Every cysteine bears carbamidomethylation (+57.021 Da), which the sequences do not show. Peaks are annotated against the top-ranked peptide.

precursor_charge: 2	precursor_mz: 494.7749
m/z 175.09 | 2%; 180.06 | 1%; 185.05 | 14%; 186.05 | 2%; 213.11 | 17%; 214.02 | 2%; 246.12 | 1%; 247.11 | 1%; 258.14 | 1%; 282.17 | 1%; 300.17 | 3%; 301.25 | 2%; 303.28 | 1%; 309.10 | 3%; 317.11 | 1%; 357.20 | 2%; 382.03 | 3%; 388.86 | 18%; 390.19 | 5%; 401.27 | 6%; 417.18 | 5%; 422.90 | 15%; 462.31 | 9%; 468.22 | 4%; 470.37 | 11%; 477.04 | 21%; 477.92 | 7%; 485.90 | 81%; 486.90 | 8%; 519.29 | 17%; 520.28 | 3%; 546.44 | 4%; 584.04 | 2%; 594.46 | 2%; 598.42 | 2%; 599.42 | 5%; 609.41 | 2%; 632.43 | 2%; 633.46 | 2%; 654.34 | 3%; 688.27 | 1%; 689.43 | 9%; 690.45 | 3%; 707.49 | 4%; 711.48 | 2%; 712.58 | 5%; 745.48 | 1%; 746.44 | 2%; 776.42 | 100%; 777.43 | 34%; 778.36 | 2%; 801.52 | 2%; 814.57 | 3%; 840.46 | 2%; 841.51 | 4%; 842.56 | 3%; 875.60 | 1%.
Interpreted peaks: 175.09 -> y_1 +R | 390.19 -> y_3 +SQ | 519.29 -> y_4 +E | 632.43 -> y_5 +L | 689.43 -> y_6 +G | 776.42 -> y_7 +S | 388.86 -> y_7 2+ | 213.11 -> b_2 +LV | 300.17 -> b_3 +S | 357.20 -> b_4 +G | 470.37 -> b_5 +L | 599.42 -> b_6 +E | 814.57 -> b_8 +SQ | 185.05 -> a_2 | 485.90 -> precursor-H2O 2+ | 520.28 -> y_4 M+1 | 690.45 -> y_6 M+1 | 777.43 -> y_7 M+1
Proposed peptide: LVSGLESQR 99%
Mods: none | Theoretical neutral mass: 987.5349 Da | Share of listed intensity explained: 70% | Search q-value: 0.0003 | Protein: T-box transcription factor TBX2 (TBX2, Q13207) | Residues: 694-702 | Species: Homo sapiens | Observed mass: 987.535 Da

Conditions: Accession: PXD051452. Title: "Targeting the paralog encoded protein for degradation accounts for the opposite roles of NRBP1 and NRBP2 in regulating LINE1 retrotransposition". Sample source (organism): Homo sapiens. Sample conditions: strain: MCF-7; material: cells; extract: immunoprecipitate, in-gel trypsin digest. Protease: trypsin. Fragment masses are of low resolution, good to about 0.5 m/z.